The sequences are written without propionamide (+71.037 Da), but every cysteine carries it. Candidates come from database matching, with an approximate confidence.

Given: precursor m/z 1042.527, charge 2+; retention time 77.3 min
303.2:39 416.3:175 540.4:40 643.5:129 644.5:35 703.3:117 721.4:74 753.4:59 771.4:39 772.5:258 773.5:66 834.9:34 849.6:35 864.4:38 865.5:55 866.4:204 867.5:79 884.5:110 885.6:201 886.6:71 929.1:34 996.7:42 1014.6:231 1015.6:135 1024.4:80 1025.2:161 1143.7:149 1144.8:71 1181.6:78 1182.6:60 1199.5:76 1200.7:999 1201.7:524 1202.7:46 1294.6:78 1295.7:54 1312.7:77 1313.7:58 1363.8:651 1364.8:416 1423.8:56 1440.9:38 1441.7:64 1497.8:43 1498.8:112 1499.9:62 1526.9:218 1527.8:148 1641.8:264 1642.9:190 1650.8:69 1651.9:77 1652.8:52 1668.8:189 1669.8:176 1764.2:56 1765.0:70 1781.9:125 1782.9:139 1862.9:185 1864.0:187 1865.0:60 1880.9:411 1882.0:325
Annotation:
- y3+, 303.2
- y4+, 416.3
- y6+, 643.5
- y7+, 772.5
- y8+, 885.6
- y9+, 1014.6
- y10+, 1143.7
- y11+, 1200.7
- y12+, 1363.8
- y13+, 1526.9
- y14+, 1641.8
- b6+, 721.4
- b7+, 884.5
- b10+, 1199.5
- b11+, 1312.7
- b12+, 1441.7
- b14+, 1668.8
- b15+, 1781.9
- b16+, 1880.9
- y9-H2O+, 996.7
- b5-H2O+, 540.4
- b6-H2O+, 703.3
- b7-H2O+, 866.4
- b10-H2O+, 1181.6
- b11-H2O+, 1294.6
- b12-H2O+, 1423.8
- b14-H2O+, 1650.8
- b14-NH3+, 1651.9
- b15-NH3+, 1765.0
- b16-H2O+, 1862.9
- y6+ isotope, 644.5
- y7+ isotope, 773.5
- y8+ isotope, 886.6
- y9+ isotope, 1015.6
- y10+ isotope, 1144.8
- y11+ isotope, 1201.7
- b11-H2O+ isotope, 1295.7
- b11+ isotope, 1313.7
- y12+ isotope, 1364.8
- y13+ isotope, 1527.8
- y14+ isotope, 1642.9
- b14-NH3+ isotope, 1652.8
- b14+ isotope, 1669.8
- b15+ isotope, 1782.9
- b16+ isotope, 1882.0
Top candidate: VETIDYYGEEIENILVGK
Est. probability: 0.99
Next best: none
Elemental formula: C94H146N20O33
Calculated monoisotopic mass: 2083.0361 Da
Explained intensity: 86%
Cleavages seen: 12 of 17
Protein's organism: Clostridioides difficile
Measured neutral mass: 2083.039 Da
Order not shown by the fragments: V1-I4, N13-I14, G17-K18

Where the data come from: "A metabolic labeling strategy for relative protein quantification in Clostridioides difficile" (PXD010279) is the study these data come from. The material is from Clostridioides difficile 630. Conditions of this sample: strain: 630Δerm; material: cells; extract: cytosolic protein fraction; medium: brain heart infusion (BHI) complex medium; time: late exponential phase; internal standard: 15N-labelled cells grown on 15N-CDCM. Enzyme: trypsin. Tandem mass spectra were obtained on LTQ Orbitrap Velos by means of CID fragmentation. The fragment scans are low resolution (about ±0.5 m/z).